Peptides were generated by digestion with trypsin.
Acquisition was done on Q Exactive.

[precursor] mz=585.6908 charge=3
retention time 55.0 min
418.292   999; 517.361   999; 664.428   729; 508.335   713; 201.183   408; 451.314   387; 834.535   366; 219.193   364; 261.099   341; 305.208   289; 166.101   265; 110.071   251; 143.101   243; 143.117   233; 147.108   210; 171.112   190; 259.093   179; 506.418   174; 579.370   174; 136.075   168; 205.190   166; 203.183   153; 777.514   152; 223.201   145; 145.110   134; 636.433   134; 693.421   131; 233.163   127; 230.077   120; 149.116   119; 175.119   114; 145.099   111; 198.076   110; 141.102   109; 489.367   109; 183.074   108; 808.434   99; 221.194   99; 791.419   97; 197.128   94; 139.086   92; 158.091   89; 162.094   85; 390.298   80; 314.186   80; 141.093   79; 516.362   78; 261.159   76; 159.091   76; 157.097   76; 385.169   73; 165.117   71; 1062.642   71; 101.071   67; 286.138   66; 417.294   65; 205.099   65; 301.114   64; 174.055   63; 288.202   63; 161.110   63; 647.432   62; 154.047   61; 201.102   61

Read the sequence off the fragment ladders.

Charge 3+ and m/z 585.6908 put the neutral mass of the precursor at 1754.051 Da.

We read the y series from the C-terminus, starting from water plus a proton (19.018):
y1 451.314: +432.296 = K(+304.21)
y2 508.335: +57.021 = G
y3 579.370: +71.035 = A
y4 693.421: +114.051 = N
y5 808.434: +115.013 = D
From the last y ion up to MH+: 946.62 = residues left unassigned

Here is the b series, read from the N-terminus and starting from a proton (1.007):
b1 418.292: +417.285 = L/I with the terminal +304.21
b2 517.361: +99.069 = V
b3 664.428: +147.067 = F
b4 777.514: +113.086 = L/I
b5 834.535: +57.021 = G
b7 1062.642: +228.107 = a gap (could be D + L/I, or E + V, or M + P, in either order)

Across the two ladders, b 834.535 to the complement of y 808.434: 113.10 = L/I

The match is the peptide (itraq8)-LVFLGLDNAGK(itraq8). Its calculated mass is 1754.055 Da. Note that the steps do not separate L from I.

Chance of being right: 99%
Peaks accounted for: 143.12 (internal-LG-CO), 171.11 (internal-LG), 230.08 (internal-DN), 233.16 (internal-FL-CO), 261.16 (internal-FL), 286.14 (internal-GLD), 301.11 (internal-DNA), 305.21 (cleaved tag), 390.30 (a1), 418.29 (b1), 451.31 (y1), 489.37 (a2), 508.34 (y2), 517.36 (b2), 579.37 (y3), 636.43 (a3), 664.43 (b3), 693.42 (y4), 777.51 (b4), 791.42 (y5-NH3), 808.43 (y5), 834.54 (b5), 1062.64 (b7)